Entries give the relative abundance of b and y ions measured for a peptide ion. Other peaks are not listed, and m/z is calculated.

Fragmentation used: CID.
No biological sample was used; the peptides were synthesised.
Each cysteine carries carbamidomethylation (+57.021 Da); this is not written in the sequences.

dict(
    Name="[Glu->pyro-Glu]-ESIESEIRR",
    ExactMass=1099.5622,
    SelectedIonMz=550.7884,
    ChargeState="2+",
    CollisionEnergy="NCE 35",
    mz=np.array([331.220,926.458,175.119,444.304,528.230,312.155,441.198,395.214,451.756,660.379,495.272,287.177,573.347,789.421,199.071,463.733,657.273,770.357]),
    ab=np.array([100,31,26,25,17,14,14,12,12,12,6,5,5,5,4,3,3,2]),
    label=["y2","b8","y1","y3","b5","b3","b4","y6²⁺","y7²⁺","y5","y8²⁺","y4²⁺","y4","y6","b2","b8²⁺","b6","b7"]
)

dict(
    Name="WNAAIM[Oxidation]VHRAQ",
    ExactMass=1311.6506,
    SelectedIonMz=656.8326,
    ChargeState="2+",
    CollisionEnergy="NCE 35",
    mz=np.array([583.798,511.274,374.215,506.771,757.377,939.451,870.461,548.279,556.288,610.342,941.499,1166.589,301.130,372.167,1012.536,443.204,471.253,563.793,802.392,1095.552]),
    ab=np.array([100,50,29,29,29,25,21,17,17,17,17,17,12,12,12,8,8,8,8,8]),
    label=["b10²⁺","y4","y3","y9²⁺","y6","b8","y7","b9²⁺","b5","y5","y8","b10","b2","b3","y9","b4","y8²⁺","y10²⁺","b7","b9"]
)

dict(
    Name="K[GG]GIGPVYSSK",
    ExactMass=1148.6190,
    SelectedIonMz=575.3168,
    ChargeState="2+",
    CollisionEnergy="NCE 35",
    mz=np.array([737.383,413.251,850.467,484.240,680.361,666.393,829.457,321.177,907.488,300.167,470.272,916.489,234.145,1003.521,583.309]),
    ab=np.array([100,61,35,28,24,19,18,17,17,15,13,6,5,5,1]),
    label=["y7","b3","y8","y4","y6","b6","b7","y3","y9","b2","b4","b8","y2","b9","y5"]
)

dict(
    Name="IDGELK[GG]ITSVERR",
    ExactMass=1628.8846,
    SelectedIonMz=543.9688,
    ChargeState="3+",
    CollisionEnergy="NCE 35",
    mz=np.array([701.394,758.908,608.362,229.118,430.751,551.820,728.394,166.114,528.266,374.209,415.182,672.883,323.685,331.220,286.140,442.248,492.772,536.288,585.822,650.343,1299.679]),
    ab=np.array([100,59,32,11,7,7,5,4,4,3,3,3,2,2,1,1,1,1,1,1,1]),
    label=["y11²⁺","y12²⁺","y9²⁺","b2","y7²⁺","y8²⁺","b12²⁺","y2²⁺","b5","y6²⁺","b4","y10²⁺","y5²⁺","y2","b3","b7²⁺","b8²⁺","b9²⁺","b10²⁺","b11²⁺","b11"]
)

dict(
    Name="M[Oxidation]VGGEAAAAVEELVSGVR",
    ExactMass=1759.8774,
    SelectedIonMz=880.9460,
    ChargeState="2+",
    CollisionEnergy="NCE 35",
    mz=np.array([1058.584,1129.621,987.547,1200.658,888.479,418.241,1271.695,774.345,759.436,1343.651,703.308,517.309,630.393,632.271,1244.583,331.209,1514.781,1430.683,1131.499,1002.456,1586.773,561.234,490.197,757.894,1457.759,1400.738,729.383,873.413,304.133,361.154,807.428,1487.705,274.187,529.796]),
    ab=np.array([100,88,77,63,62,46,45,37,33,32,30,29,25,24,20,19,19,17,16,15,14,13,11,9,8,5,4,4,3,2,2,2,1,1]),
    label=["y10","y11","y9","y12","y8","y4","y13","b9","y7","b14","b8","y5","y6","b7","b13","y3","y16","b15","b12","b11","b17","b6","b5","y16²⁺","y15","y14","y15²⁺","b10","b3","b4","y17²⁺","b16","y2","y10²⁺"]
)

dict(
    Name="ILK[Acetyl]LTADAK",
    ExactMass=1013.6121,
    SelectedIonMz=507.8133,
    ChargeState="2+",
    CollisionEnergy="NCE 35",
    mz=np.array([788.451,618.346,397.281,394.729,451.271,218.150,227.175,797.477,404.214,333.177,901.535,611.413,682.450,868.514]),
    ab=np.array([100,72,70,26,25,22,20,18,9,8,7,5,3,3]),
    label=["y7","y6","b3","y7²⁺","y8²⁺","y2","b2","b7","y4","y3","y8","b5","b6","b8"]
)

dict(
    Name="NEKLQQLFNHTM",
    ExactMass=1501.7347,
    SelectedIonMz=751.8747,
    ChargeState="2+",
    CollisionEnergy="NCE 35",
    mz=np.array([677.349,1001.541,649.276,630.332,626.825,1131.562,613.330,485.272,854.473,1018.477,890.419,502.208,1115.584,762.360,388.165,1259.656,372.188,1252.643,694.853,741.389,244.093,251.106,371.198,381.684,566.284,501.274,1353.691,558.296]),
    ab=np.array([100,64,62,57,49,48,43,41,38,31,25,24,24,22,11,10,9,9,8,7,5,4,4,4,4,3,2,1]),
    label=["b11²⁺","b8","y5","y10²⁺","b10²⁺","y9","b5","b4","b7","y8","y7","y4","b9","y6","y3","y10","b3","b10","y11²⁺","b6","b2","y2","b6²⁺","y6²⁺","y9²⁺","b8²⁺","b11","b9²⁺"]
)

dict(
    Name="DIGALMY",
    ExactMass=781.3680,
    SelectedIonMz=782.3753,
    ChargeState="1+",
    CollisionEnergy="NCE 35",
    mz=np.array([601.301,470.261,357.177,426.206,554.264,286.140,313.122,497.243,667.348]),
    ab=np.array([100,45,13,7,6,3,2,2,1]),
    label=["b6","b5","b4","y3","y5","b3","y2","y4","y6"]
)

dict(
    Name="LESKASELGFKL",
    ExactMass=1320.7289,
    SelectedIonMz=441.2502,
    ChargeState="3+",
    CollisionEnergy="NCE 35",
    mz=np.array([540.308,604.830,464.287,595.824,429.732,243.134,531.777,577.371,745.373,289.189,373.190,407.265,432.745,397.226,616.330,260.197,496.792,864.483,229.634,458.261,529.298,1062.547,132.102,232.647,353.710,793.445]),
    ab=np.array([100,51,42,40,25,21,12,12,12,9,7,7,6,4,4,3,3,3,2,2,2,2,1,1,1,1]),
    label=["y10²⁺","y11²⁺","y4","b11²⁺","b8²⁺","b2","b10²⁺","y5","b7","y5²⁺","b7²⁺","y3","y8²⁺","y7²⁺","b6","y2","y9²⁺","y8","b4²⁺","b4","b5","b10","y1","y4²⁺","y6²⁺","y7"]
)

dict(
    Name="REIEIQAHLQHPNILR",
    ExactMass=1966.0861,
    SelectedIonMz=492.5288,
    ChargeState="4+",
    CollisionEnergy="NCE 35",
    mz=np.array([306.695,678.363,609.833,599.844,528.278,480.613,564.325,515.330,612.383,401.287,641.362,376.553,545.804,400.232,442.918,840.457,452.577,522.943,769.420,288.203,560.637,598.332,749.442,841.478,175.119,375.224,399.235,1218.659,258.169,321.184,385.214,439.254,484.928,495.796,604.336,877.500,1090.600,406.891,420.732,523.627,720.415,977.516,990.584]),
    ab=np.array([100,90,36,28,27,26,24,23,19,17,11,10,10,7,7,7,6,6,6,5,5,5,4,4,3,3,3,3,2,2,2,2,2,2,2,2,2,1,1,1,1,1,1]),
    label=["y5²⁺","b11²⁺","b10²⁺","y10²⁺","b4","y12³⁺","y9²⁺","y4","y5","y3","b5","y9³⁺","b9²⁺","y10³⁺","y11³⁺","b7","b11³⁺","b13³⁺","b6","y2","b14³⁺","b15³⁺","y6","y14²⁺","y1","y6²⁺","b3","b10","y4²⁺","b5²⁺","b6²⁺","y7²⁺","b12³⁺","y8²⁺","y15³⁺","y7","b9","b10³⁺","b7²⁺","y13³⁺","y12²⁺","b8","y8"]
)

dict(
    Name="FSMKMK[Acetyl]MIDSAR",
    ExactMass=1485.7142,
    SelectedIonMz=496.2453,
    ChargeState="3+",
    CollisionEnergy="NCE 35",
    mz=np.array([626.814,448.215,561.299,670.330,398.198,692.340,520.260,463.718,926.430,333.188,235.108,577.774,795.389,431.726,281.153,346.673,366.148,621.290,175.119,246.156,625.284,656.809,862.445,993.486]),
    ab=np.array([100,64,44,37,21,19,18,17,14,13,12,10,10,7,6,4,3,3,2,2,2,2,2,1]),
    label=["y10²⁺","y4","y5","y11²⁺","b6²⁺","y6","b8²⁺","b7²⁺","b7","y3","b2","b9²⁺","b6","y7²⁺","y5²⁺","y6²⁺","b3","b10²⁺","y1","y2","b5","b11²⁺","y7","y8"]
)